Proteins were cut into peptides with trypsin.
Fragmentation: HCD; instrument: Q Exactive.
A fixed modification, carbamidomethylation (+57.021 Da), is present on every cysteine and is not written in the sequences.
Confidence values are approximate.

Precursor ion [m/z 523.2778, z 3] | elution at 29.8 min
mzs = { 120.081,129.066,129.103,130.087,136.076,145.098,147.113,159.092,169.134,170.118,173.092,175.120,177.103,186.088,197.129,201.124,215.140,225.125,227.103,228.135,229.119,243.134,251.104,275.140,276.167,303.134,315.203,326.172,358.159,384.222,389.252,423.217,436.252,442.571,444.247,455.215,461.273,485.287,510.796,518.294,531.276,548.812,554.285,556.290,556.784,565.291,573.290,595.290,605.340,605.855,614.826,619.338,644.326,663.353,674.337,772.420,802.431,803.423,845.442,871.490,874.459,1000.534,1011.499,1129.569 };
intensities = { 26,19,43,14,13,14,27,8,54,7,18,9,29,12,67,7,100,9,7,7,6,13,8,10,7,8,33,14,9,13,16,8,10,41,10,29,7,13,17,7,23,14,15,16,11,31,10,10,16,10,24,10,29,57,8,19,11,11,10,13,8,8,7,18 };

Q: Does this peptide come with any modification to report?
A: The answer is no.

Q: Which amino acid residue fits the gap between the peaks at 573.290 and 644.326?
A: The interval measures 71.036 and matches alanine (A), residue mass 71.037.

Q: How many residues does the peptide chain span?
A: The peptide has 14 residues.

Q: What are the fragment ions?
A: y1 +K 147.113; y3 +PA 315.203; y4 +E 444.247; y5 +E 573.290; y6 +A 644.326; y7 +K 772.420; y8 +V 871.490; y8^2 436.252; y9 +E 1000.534; y10 +E 1129.569; y10^2 565.291; y11^2 +V 614.826; y12^2 +P 663.353; y12^3 442.571; b2 +EI 243.134; y1-H2O 129.103; y1-NH3 130.087; y2-NH3 201.124; y10-H2O^2 556.290; b2-H2O 225.125; b10-NH3^2 554.285; a2 215.140; internal-PV-CO 169.134; internal-PV 197.129; internal-EP 227.103; internal-VE 229.119; internal-PVE 326.172; internal-VEE 358.159; internal-PVEE 455.215

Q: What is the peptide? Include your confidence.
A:
#1 EIPVEEVKAEEPAK, high, 99%